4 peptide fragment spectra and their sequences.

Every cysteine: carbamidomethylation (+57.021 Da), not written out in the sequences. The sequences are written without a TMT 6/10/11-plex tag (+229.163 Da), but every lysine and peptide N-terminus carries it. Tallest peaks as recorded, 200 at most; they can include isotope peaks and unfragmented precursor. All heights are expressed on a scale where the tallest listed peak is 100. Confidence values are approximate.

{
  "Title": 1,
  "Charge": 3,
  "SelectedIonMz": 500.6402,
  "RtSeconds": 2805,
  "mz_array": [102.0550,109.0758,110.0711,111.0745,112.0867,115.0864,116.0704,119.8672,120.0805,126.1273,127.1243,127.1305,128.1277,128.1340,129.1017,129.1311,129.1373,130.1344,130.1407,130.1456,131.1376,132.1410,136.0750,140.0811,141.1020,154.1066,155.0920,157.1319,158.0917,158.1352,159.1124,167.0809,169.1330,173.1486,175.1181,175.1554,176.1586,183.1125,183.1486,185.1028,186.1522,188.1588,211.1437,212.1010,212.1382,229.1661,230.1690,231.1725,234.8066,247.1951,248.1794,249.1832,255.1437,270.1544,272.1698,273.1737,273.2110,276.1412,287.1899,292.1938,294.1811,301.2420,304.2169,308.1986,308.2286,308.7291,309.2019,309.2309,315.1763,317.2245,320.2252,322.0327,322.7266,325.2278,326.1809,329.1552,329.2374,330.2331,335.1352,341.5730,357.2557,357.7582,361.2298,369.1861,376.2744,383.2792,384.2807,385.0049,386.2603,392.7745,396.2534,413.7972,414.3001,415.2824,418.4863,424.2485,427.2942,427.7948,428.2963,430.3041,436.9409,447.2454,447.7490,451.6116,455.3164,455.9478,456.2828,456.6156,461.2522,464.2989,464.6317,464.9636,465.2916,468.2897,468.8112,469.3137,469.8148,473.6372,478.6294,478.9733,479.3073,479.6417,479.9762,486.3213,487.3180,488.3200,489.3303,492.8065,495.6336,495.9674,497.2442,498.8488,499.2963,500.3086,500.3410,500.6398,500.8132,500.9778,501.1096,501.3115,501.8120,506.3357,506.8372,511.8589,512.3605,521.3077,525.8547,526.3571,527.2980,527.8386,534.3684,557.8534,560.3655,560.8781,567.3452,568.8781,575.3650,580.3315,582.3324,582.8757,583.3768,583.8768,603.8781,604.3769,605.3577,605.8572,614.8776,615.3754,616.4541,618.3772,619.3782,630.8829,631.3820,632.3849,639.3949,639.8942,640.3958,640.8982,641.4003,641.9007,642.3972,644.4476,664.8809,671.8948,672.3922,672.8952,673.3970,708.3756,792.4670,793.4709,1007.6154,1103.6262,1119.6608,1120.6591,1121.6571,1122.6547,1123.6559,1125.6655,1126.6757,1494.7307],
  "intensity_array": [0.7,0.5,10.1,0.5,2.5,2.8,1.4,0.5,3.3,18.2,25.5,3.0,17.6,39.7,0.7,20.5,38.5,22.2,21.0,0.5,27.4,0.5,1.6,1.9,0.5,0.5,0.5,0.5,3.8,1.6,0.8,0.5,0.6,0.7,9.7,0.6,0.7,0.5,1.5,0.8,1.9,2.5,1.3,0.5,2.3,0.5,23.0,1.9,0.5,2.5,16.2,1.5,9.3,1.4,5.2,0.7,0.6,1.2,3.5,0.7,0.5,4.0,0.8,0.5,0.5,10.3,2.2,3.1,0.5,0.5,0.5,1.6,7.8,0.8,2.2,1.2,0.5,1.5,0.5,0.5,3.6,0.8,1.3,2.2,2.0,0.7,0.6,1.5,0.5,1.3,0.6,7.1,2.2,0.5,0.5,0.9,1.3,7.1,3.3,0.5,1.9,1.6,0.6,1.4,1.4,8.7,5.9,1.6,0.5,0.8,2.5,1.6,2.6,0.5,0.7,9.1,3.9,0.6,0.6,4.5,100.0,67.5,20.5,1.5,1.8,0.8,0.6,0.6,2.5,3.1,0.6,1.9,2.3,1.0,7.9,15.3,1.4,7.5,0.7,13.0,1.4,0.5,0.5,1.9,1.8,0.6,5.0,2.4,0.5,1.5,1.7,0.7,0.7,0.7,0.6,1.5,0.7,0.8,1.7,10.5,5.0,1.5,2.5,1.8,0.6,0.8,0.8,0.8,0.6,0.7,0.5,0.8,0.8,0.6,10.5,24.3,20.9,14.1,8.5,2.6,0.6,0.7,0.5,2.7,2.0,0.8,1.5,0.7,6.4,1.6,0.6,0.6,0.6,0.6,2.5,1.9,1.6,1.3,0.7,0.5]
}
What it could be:
1. GKPLM[Oxidation]LNPR	90%
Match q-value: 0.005; Protein: NAD-dependent malic enzyme, mitochondrial (Me2, Q99KE1)
Annotation:
175.1181 y1
272.1698 y2
287.1899 b1
644.4476 b2
322.7266 b2^2+
427.7948 b4^2+
557.8534 b6^2+
614.8776 b7^2+
158.0917 y1-NH3
255.1437 y2-NH3
369.1861 y3-NH3
582.3324 y5-CH4SO
792.4670 y7-CH4SO
616.4541 a2
479.3073 precursor-CH4SO^3+
500.6398 precursor^3+
112.0867 immonium R-NH3
230.1690 tag ion
126.1273 reporter
127.1243 reporter
127.1305 reporter
128.1277 reporter
128.1340 reporter
129.1311 reporter
129.1373 reporter
130.1344 reporter
130.1407 reporter
130.1456 reporter
131.1376 reporter
132.1410 reporter isotope
231.1725 tag ion isotope
273.1737 y2 isotope
428.2963 b4^2+ isotope
479.6417 precursor-CH4SO^3+ isotope
479.9762 precursor-CH4SO^3+ 2nd isotope
500.9778 precursor^3+ isotope
501.3115 precursor^3+ 2nd isotope
615.3754 b7^2+ isotope
793.4709 y7-CH4SO isotope

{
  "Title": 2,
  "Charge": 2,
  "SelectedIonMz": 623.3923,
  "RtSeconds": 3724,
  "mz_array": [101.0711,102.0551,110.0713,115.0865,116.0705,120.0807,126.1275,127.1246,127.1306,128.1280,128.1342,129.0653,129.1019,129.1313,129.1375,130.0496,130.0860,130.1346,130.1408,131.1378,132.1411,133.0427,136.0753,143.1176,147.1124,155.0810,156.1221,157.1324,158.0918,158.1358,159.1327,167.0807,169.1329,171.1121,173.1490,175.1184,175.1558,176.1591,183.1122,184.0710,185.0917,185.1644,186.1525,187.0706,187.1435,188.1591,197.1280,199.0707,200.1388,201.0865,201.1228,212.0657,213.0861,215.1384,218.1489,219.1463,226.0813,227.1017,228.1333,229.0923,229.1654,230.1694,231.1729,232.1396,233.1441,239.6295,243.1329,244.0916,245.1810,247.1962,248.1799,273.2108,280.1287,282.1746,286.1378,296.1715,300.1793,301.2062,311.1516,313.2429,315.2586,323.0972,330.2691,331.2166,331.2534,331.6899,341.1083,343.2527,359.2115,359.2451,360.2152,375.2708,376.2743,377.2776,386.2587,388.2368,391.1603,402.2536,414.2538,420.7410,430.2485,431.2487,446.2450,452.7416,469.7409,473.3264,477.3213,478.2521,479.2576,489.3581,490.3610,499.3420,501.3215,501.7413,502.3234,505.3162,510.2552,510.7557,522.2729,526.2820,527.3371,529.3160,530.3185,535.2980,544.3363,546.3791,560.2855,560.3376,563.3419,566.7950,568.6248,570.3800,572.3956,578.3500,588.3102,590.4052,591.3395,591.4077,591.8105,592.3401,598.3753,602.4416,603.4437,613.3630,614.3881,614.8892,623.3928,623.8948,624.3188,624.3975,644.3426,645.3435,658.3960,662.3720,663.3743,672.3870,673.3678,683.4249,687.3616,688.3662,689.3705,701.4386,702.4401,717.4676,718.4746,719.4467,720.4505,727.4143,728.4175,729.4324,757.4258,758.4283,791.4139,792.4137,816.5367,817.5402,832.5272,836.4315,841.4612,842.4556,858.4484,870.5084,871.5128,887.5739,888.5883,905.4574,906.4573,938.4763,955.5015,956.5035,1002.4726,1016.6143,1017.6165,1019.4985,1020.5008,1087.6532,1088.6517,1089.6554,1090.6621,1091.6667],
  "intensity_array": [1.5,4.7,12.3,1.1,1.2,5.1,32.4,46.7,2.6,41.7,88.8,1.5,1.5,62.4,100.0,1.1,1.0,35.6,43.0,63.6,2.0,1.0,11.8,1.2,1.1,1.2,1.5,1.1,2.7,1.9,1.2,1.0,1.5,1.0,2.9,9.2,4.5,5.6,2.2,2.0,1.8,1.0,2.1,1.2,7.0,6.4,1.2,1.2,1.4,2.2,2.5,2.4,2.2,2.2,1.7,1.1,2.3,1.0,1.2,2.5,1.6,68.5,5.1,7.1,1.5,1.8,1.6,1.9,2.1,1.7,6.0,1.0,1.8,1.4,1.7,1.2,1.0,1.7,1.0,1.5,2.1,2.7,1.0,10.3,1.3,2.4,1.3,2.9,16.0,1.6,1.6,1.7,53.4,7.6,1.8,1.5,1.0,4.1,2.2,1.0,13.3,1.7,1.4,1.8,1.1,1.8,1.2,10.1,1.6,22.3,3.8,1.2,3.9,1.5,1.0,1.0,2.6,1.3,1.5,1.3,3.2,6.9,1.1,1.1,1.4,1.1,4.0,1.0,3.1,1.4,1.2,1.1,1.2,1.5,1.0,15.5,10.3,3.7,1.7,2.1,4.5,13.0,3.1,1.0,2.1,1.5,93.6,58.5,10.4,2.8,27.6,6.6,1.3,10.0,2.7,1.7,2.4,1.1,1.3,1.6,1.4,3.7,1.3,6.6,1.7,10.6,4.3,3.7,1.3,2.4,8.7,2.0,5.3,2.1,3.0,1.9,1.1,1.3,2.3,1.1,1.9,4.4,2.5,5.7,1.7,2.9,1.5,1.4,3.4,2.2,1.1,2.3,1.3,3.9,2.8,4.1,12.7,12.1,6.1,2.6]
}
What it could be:
1. EAVDILK	99%
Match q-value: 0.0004; Protein: Adenosine deaminase (Ada, P03958)
Annotation:
376.2743 y1
489.3581 y2
602.4416 y3
717.4676 y4
816.5367 y5
887.5739 y6
359.2115 b1
430.2485 b2
529.3160 b3
644.3426 b4
757.4258 b5
870.5084 b6
359.2451 y1-NH3
331.2166 a1
402.2536 a2
501.3215 a3
729.4324 a5
614.3881 precursor-H2O^2+
623.3928 precursor^2+
286.1378 int(AVD)
102.0551 immonium E
230.1694 tag ion
126.1275 reporter
127.1246 reporter
127.1306 reporter
128.1280 reporter
128.1342 reporter
129.1313 reporter
129.1375 reporter
130.1346 reporter
130.1408 reporter
131.1378 reporter
132.1411 reporter isotope
231.1729 tag ion isotope
360.2152 b1 isotope
377.2776 y1 isotope
431.2487 b2 isotope
490.3610 y2 isotope
502.3234 a3 isotope
530.3185 b3 isotope
603.4437 y3 isotope
614.8892 precursor-H2O^2+ isotope
623.8948 precursor^2+ isotope
624.3975 precursor^2+ 2nd isotope
645.3435 b4 isotope
718.4746 y4 isotope
758.4283 b5 isotope
817.5402 y5 isotope
871.5128 b6 isotope

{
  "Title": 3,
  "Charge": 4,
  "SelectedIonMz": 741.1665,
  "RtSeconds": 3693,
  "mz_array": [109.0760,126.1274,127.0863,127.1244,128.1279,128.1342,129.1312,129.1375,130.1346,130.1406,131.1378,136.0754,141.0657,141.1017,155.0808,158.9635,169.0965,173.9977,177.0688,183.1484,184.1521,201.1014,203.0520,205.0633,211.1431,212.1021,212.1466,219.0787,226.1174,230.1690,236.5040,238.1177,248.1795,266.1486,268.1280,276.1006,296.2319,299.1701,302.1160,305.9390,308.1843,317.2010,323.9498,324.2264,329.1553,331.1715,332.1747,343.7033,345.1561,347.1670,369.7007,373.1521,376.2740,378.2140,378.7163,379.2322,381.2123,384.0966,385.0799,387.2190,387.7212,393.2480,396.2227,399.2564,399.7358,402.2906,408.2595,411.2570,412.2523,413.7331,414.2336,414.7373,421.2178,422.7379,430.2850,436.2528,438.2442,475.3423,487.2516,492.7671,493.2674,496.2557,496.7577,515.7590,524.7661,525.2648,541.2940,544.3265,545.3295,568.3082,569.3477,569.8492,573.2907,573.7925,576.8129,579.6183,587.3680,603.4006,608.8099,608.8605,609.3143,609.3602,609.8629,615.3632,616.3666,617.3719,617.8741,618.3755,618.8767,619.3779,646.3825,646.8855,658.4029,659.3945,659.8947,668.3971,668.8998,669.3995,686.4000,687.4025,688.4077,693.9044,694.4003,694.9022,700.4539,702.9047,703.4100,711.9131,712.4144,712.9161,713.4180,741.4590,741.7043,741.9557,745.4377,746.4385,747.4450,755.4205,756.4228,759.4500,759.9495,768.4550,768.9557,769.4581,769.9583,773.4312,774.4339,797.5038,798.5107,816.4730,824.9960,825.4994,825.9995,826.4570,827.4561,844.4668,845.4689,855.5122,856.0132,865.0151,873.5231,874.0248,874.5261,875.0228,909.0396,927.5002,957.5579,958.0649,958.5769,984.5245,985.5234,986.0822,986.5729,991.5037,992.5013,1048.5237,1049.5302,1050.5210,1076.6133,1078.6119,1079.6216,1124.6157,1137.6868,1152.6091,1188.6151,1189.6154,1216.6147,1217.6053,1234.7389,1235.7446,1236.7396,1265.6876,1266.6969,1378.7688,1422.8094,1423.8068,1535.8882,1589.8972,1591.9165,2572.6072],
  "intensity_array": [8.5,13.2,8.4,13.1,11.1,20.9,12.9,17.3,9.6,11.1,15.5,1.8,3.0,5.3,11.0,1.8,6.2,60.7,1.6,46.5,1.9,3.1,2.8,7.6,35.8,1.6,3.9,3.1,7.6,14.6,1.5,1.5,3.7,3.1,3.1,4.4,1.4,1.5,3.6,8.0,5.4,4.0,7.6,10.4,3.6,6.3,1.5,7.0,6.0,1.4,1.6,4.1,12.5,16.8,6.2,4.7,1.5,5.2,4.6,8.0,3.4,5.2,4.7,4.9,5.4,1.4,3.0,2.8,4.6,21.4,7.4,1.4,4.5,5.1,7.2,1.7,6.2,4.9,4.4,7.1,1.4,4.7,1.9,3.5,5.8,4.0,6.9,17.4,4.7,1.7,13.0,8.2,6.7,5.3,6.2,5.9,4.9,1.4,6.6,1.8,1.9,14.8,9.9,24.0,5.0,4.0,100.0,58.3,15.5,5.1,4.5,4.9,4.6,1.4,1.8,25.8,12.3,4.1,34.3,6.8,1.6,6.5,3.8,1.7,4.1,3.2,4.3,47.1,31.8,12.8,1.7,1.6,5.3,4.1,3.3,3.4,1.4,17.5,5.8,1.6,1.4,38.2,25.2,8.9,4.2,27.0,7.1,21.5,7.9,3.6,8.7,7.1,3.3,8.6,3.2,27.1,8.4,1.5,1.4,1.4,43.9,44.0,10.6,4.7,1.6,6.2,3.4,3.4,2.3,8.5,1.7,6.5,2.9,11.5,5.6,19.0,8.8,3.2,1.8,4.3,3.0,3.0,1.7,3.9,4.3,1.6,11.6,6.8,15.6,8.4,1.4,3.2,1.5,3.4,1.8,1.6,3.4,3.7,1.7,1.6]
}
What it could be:
1. SLNAASAM[Oxidation]GPAPLLSTPPSRPPQVK	99%
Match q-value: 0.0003; Protein: DNA-binding protein SATB1 (Satb1, Q60611)
Annotation:
376.2740 y1
475.3423 y2
603.4006 y3
700.4539 y4
797.5038 y5
399.2564 y5^2+
1137.6868 y8
569.3477 y8^2+
1234.7389 y9
617.8741 y9^2+
412.2523 y9^3+
668.3971 y10^2+
1422.8094 y11
711.9131 y11^2+
768.4550 y12^2+
824.9960 y13^2+
873.5231 y14^2+
909.0396 y15^2+
986.0822 y17^2+
317.2010 b1
430.2850 b2
544.3265 b3
615.3632 b4
686.4000 b5
773.4312 b6
844.4668 b7
991.5037 b8
1048.5237 b9
1216.6147 b11
609.3602 y9-NH3^2+
659.3945 y10-H2O^2+
702.9047 y11-H2O^2+
759.4500 y12-H2O^2+
865.0151 y14-NH3^2+
755.4205 b6-H2O
826.4570 b7-H2O
927.5002 b8-CH4SO
984.5245 b9-CH4SO
1152.6091 b11-CH4SO
402.2906 a2
587.3680 a4
658.4029 a5
745.4377 a6
816.4730 a7
1188.6151 a11
127.0863 int(GP-CO)
141.1017 int(PA-CO)
155.0808 int(GP)
169.0965 int(PA)
177.0688 int(M[Oxidation]G-CO)
183.1484 int(PL-CO)
205.0633 int(M[Oxidation]G)
211.1431 int(PL)
219.0787 int(AM[Oxidation])
226.1174 int(PQ)
266.1486 int(PAP)
276.1006 int(AM[Oxidation]G)
299.1701 int(LNA)
302.1160 int(M[Oxidation]GP)
324.2264 int(PLL)
373.1521 int(AM[Oxidation]GP)
379.2322 int(PAPL)
411.2570 int(PLLS)
438.2442 int(PPSR)
230.1690 tag ion
126.1274 reporter
127.1244 reporter
128.1279 reporter
128.1342 reporter
129.1312 reporter
129.1375 reporter
130.1346 reporter
130.1406 reporter
131.1378 reporter
184.1521 int(PL-CO) isotope
212.1466 int(PL) isotope
545.3295 b3 isotope
569.8492 y8^2+ isotope
609.8629 y9-NH3^2+ isotope
616.3666 b4 isotope
617.3719 b4 2nd isotope
618.3755 y9^2+ isotope
618.8767 y9^2+ 2nd isotope
619.3779 y9^2+ 3rd isotope
659.8947 y10-H2O^2+ isotope
668.8998 y10^2+ isotope
669.3995 y10^2+ 2nd isotope
687.4025 b5 isotope
688.4077 b5 2nd isotope
703.4100 y11-H2O^2+ isotope
712.4144 y11^2+ isotope
712.9161 y11^2+ 2nd isotope
713.4180 y11^2+ 3rd isotope
756.4228 b6-H2O isotope
759.9495 y12-H2O^2+ isotope
768.9557 y12^2+ isotope
769.4581 y12^2+ 2nd isotope
769.9583 y12^2+ 3rd isotope
774.4339 b6 isotope
798.5107 y5 isotope
825.4994 y13^2+ isotope
825.9995 y13^2+ 2nd isotope
827.4561 b7-H2O isotope
845.4689 b7 isotope
874.0248 y14^2+ isotope
874.5261 y14^2+ 2nd isotope
875.0228 y14^2+ 3rd isotope
985.5234 b9-CH4SO isotope
992.5013 b8 isotope
1049.5302 b9 isotope
1189.6154 a11 isotope
1235.7446 y9 isotope
1236.7396 y9 2nd isotope
1423.8068 y11 isotope

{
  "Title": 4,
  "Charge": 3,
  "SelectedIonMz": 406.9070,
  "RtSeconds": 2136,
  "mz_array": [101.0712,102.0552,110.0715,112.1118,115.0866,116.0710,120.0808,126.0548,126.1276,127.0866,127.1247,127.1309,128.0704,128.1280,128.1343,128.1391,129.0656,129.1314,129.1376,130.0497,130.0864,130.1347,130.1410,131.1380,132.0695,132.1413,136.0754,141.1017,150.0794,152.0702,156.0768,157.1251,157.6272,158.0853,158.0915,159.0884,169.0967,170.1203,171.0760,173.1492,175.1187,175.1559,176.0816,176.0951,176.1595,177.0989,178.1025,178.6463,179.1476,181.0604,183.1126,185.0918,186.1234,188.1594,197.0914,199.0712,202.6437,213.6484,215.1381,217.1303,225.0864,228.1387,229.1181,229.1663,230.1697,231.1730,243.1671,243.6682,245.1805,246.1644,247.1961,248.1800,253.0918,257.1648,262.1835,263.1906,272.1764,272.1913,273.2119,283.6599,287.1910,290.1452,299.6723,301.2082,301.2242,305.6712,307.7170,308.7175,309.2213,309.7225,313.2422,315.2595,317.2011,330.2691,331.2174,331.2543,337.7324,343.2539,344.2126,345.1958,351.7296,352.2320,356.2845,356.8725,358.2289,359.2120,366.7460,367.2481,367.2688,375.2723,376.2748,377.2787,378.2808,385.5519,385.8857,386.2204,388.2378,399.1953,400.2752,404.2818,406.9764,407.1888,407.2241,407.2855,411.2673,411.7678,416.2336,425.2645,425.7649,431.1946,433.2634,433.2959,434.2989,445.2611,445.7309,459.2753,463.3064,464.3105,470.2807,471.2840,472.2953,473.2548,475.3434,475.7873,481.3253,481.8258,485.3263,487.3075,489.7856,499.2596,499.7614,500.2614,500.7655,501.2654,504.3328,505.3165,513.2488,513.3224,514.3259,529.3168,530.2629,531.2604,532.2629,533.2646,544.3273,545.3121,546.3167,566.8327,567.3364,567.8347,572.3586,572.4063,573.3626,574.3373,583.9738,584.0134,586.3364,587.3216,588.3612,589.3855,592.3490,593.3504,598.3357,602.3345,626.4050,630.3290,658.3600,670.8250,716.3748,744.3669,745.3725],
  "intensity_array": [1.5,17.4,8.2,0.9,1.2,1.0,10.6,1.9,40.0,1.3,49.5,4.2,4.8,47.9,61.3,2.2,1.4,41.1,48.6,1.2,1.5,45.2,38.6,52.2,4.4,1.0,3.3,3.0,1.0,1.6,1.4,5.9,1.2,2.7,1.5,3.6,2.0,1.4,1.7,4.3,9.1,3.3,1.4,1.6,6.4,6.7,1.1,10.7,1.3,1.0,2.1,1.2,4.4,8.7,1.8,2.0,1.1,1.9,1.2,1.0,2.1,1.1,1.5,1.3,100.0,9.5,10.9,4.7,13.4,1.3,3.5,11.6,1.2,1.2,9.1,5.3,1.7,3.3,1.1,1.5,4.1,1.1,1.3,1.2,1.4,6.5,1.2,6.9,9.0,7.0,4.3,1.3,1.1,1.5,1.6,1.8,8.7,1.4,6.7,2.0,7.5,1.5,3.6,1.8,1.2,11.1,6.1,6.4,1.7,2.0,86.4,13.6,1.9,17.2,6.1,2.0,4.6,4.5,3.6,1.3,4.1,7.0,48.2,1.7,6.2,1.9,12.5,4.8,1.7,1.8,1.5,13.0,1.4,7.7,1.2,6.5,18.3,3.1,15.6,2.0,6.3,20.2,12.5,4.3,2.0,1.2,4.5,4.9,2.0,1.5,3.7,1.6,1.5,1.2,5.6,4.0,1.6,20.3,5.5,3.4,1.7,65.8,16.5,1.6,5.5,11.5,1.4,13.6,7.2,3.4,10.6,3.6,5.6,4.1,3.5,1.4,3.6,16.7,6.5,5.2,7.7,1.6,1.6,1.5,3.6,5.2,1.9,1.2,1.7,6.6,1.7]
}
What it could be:
1. GEDVNVK	98%
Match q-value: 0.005; Protein: Tyrosine-protein phosphatase non-receptor type 2 (Ptpn2, Q06180)
Annotation:
376.2748 y1
475.3434 y2
589.3855 y3
287.1910 b1
416.2336 b2
531.2604 b3
630.3290 b4
744.3669 b5
572.3586 y3-NH3
513.2488 b3-H2O
388.2378 a2
602.3345 a4
716.3748 a5
102.0552 immonium E
230.1697 tag ion
126.1276 reporter
127.1247 reporter
127.1309 reporter
128.1280 reporter
128.1343 reporter
128.1391 reporter
129.1314 reporter
129.1376 reporter
130.1347 reporter
130.1410 reporter
131.1380 reporter
132.1413 reporter isotope
231.1730 tag ion isotope
377.2787 y1 isotope
378.2808 y1 2nd isotope
532.2629 b3 isotope
533.2646 b3 2nd isotope
573.3626 y3-NH3 isotope
745.3725 b5 isotope

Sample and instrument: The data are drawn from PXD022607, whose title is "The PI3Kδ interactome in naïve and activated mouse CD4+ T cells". This one is from Mus musculus. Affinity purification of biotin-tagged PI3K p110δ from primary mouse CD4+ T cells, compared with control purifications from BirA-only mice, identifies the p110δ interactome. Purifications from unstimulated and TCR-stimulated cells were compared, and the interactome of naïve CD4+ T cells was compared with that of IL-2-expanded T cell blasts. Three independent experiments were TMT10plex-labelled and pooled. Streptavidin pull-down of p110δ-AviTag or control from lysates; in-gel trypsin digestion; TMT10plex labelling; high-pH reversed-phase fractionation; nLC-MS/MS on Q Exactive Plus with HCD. Digestion of the proteins employed trypsin. Fragment spectra were generated by HCD and measured on Q Exactive Plus.